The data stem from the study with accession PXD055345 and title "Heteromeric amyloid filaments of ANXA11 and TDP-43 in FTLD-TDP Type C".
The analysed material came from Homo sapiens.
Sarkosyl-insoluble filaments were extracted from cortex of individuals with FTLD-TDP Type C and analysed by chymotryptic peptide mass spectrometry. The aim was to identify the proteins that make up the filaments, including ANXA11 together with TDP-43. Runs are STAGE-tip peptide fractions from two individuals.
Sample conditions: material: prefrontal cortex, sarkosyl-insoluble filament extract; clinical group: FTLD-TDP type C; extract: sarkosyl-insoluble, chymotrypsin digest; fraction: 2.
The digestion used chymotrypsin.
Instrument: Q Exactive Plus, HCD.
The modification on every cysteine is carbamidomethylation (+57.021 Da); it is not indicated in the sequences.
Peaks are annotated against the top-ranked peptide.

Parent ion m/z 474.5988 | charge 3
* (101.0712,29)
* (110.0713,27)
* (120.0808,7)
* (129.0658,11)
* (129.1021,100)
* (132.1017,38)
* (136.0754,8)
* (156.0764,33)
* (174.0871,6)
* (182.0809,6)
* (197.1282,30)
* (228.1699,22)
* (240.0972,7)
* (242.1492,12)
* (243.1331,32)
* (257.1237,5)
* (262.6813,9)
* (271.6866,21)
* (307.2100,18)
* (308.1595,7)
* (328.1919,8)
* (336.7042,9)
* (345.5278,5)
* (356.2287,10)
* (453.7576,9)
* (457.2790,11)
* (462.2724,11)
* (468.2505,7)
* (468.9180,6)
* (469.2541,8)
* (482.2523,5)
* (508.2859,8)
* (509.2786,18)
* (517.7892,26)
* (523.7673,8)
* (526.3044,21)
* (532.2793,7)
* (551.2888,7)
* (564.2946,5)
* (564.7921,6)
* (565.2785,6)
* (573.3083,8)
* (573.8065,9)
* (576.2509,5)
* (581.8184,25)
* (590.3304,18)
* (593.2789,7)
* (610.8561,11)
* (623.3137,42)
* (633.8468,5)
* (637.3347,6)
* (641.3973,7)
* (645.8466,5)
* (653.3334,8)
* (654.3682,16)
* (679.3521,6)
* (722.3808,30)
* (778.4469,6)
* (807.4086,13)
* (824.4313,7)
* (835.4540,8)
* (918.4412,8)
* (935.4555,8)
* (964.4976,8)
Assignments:
- 132.1017: y1 +L
- 228.1699: b2 +VK
- 356.2287: b3 +Q
- 457.2790: b4 +T
- 641.3973: b6 +IA
- 778.4469: b7 +H
- 453.7576: b8++ +Q
- 517.7892: b9++ +Q
- 581.8184: b10++ +Q
- 645.8466: b11++ +Q
- 242.1492: y2-H2O
- 243.1331: y2-NH3
- 509.2786: b9-NH3++
- 573.3083: b10-NH3++
- 637.3347: b11-NH3++
- 468.9180: p-NH3+++
- 101.0712: Imm-Q
- 110.0713: Imm-H
- 469.2541: p-NH3+++ isotope
- 573.8065: b10-NH3++ isotope
Top hit: VKQTIAHQQQQL
How sure: near certain
Alternative assignments: none
Molecular formula: C61H104N20O19 | Precursor error: -2.9 ppm | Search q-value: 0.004 | Taxon: Homo sapiens | Neutral mass: 1420.775 Da